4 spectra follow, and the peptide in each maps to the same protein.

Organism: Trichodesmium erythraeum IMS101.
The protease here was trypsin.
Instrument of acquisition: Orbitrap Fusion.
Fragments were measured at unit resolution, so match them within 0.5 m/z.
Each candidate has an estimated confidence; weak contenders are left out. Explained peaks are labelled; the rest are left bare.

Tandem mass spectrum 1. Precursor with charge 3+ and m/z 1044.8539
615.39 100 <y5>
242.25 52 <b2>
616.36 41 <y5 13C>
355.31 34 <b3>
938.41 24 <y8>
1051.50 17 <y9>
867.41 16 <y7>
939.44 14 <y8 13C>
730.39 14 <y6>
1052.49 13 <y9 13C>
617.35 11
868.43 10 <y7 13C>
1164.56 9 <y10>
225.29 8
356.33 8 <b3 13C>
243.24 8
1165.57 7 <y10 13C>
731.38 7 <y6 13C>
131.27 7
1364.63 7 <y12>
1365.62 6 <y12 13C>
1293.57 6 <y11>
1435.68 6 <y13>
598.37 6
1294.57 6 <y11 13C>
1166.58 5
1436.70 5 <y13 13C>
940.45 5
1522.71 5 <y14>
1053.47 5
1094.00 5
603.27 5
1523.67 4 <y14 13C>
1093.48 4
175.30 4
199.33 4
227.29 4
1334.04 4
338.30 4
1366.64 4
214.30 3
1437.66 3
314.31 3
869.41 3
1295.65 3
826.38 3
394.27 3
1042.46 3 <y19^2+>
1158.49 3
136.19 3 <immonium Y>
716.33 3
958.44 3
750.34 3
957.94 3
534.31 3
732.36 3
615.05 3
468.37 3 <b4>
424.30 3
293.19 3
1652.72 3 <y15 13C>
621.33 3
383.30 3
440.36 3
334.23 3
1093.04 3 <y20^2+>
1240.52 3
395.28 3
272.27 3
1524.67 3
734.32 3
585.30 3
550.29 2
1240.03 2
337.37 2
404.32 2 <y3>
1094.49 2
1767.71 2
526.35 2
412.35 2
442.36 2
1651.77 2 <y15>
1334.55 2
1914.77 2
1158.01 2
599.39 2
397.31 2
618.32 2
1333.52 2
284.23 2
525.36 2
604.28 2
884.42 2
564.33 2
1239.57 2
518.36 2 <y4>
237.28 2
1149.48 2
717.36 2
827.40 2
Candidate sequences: {"LQLLSTYETGLFDESAAEIIAHDPNTQR": "near certain, 99%"}

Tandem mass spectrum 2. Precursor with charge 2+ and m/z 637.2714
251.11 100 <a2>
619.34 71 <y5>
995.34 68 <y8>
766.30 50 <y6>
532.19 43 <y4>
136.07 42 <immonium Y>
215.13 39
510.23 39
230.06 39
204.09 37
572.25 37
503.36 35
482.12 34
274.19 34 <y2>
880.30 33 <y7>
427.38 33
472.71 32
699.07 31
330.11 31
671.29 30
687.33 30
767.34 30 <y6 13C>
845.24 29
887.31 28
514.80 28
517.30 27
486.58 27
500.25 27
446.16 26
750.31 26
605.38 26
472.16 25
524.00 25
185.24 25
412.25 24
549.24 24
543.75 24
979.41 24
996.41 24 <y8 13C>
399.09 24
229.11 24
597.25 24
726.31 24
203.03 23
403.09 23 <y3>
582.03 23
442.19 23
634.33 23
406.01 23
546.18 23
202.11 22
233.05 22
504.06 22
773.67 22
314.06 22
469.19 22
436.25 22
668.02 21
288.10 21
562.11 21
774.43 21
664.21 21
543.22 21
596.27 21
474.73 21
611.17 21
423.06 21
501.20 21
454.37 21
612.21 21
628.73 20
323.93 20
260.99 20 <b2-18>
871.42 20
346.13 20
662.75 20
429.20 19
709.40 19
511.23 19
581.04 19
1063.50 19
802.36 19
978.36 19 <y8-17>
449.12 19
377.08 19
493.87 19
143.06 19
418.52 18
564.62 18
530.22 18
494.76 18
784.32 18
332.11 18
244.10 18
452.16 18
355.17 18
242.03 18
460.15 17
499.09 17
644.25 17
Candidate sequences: {"DYDNFSEEVR": "near certain, 99%"}

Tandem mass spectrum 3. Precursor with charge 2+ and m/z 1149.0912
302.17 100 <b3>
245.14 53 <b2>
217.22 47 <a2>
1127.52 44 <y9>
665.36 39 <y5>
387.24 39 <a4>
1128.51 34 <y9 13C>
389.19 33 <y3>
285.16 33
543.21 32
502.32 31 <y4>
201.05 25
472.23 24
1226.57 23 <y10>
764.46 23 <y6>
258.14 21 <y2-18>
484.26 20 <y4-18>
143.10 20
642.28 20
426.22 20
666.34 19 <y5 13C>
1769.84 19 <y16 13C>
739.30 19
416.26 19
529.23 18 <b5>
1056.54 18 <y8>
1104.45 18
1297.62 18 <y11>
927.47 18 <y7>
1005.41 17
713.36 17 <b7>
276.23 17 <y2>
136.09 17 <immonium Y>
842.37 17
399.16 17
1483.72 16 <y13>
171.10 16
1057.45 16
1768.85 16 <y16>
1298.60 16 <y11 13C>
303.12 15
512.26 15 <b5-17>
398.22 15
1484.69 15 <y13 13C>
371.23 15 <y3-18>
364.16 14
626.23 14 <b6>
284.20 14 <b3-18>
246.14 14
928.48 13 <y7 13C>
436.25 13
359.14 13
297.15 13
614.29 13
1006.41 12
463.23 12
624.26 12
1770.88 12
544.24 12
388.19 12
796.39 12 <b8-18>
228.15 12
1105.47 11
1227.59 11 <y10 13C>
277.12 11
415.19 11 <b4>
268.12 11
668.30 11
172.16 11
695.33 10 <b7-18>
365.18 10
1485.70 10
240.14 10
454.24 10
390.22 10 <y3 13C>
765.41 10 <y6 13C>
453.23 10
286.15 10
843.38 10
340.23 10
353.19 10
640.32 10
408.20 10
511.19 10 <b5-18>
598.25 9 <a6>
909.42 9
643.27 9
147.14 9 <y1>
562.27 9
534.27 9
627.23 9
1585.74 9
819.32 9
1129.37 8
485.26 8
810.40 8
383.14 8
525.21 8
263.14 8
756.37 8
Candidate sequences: {"MLGINPSTGEAVAEYVYLLEK": "near certain, 99%"}

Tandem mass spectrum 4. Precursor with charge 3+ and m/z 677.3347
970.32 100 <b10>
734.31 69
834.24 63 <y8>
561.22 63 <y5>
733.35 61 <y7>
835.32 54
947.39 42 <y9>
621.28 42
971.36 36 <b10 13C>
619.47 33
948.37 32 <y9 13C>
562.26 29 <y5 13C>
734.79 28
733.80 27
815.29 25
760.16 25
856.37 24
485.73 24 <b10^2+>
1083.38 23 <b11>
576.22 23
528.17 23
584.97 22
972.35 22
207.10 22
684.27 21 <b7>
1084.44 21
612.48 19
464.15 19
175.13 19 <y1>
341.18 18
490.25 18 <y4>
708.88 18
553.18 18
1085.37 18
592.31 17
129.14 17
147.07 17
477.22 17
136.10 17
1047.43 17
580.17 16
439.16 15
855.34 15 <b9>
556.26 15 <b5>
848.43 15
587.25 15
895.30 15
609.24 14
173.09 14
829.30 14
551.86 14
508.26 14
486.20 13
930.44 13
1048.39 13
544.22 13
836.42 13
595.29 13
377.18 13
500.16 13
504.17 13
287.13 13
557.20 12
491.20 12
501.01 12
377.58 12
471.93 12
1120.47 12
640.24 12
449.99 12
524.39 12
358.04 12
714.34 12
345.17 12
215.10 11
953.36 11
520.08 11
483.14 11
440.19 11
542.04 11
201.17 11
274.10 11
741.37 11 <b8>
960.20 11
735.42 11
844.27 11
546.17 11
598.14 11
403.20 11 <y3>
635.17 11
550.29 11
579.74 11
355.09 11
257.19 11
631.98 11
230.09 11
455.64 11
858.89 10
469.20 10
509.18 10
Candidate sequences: {"DRLNGGAGNDILTGDASIDR": "near certain, 99%"}

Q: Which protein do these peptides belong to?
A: Hemolysin-type calcium-binding region (Tery_3467, Q10YW6).

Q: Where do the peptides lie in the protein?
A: LQLLSTYETGLFDESAAEIIAHDPNTQR (25-52), MLGINPSTGEAVAEYVYLLEK (509-529), DYDNFSEEVR (730-739), DRLNGGAGNDILTGDASIDR (1046-1065).

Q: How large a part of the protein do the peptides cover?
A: 79 of the 1175 residues, or 7%.